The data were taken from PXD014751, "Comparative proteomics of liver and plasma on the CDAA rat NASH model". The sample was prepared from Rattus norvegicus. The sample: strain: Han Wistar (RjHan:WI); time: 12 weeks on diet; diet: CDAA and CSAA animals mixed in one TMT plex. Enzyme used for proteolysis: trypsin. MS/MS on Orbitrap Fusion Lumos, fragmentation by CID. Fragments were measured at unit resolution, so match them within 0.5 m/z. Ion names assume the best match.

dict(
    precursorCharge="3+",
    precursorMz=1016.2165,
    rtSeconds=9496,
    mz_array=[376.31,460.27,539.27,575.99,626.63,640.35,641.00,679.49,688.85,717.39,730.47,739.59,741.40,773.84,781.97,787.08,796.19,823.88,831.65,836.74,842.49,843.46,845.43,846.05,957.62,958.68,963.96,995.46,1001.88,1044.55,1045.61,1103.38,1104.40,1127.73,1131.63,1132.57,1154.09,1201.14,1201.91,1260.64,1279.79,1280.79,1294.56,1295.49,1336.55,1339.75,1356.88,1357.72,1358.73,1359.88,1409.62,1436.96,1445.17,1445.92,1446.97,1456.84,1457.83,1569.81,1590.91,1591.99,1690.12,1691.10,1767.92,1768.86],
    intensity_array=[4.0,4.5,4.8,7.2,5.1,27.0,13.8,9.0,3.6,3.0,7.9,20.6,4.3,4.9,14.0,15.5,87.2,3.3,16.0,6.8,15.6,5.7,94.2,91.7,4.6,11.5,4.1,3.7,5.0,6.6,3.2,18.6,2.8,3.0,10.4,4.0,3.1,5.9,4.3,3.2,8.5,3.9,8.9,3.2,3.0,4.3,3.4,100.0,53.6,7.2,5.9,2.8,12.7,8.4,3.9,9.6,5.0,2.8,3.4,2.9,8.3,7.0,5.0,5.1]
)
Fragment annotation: 376.31 [y1], 460.27 [b2], 539.27 [y2], 575.99 [b6^2], 640.35 [y3], 679.49 [y10^2], 688.85 [b8^2], 739.59 [b9^2], 741.40 [y4], 787.08 [b10-H2O^2], 796.19 [b10^2], 842.49 [y5], 843.46 [y5+i], 845.43 [b11^2], 957.62 [y6], 958.68 [b13^2], 1044.55 [y7], 1103.38 [b16^2], 1127.73 [y16^2], 1131.63 [y8], 1132.57 [y8+i], 1201.14 [y17^2], 1260.64 [y9], 1279.79 [b7], 1280.79 [b7+i], 1294.56 [y19^2], 1339.75 [y10-H2O], 1357.72 [y10], 1456.84 [y11], 1457.83 [y11+i], 1569.81 [y12], 1590.91 [b10], 1591.99 [b10+i], 1690.12 [b11], 1691.10 [b11+i], 1767.92 [y14], 1768.86 [y14+i]
Best candidate: [TMT6plex]-TESVFK[TMT6plex]EPTLVPESSDTTTYK[TMT6plex] [very high]
Mods: a TMT 6/10/11-plex tag on the N-terminus, a TMT 6/10/11-plex tag on K6 and a TMT 6/10/11-plex tag on K21
Molecular formula: C128[13C]12H223N26[15N]3O45
Calculated monoisotopic mass: 3045.6366 Da
Precursor error: -2.9 ppm
Share of listed intensity explained: 65%
Observed mass: 3045.628 Da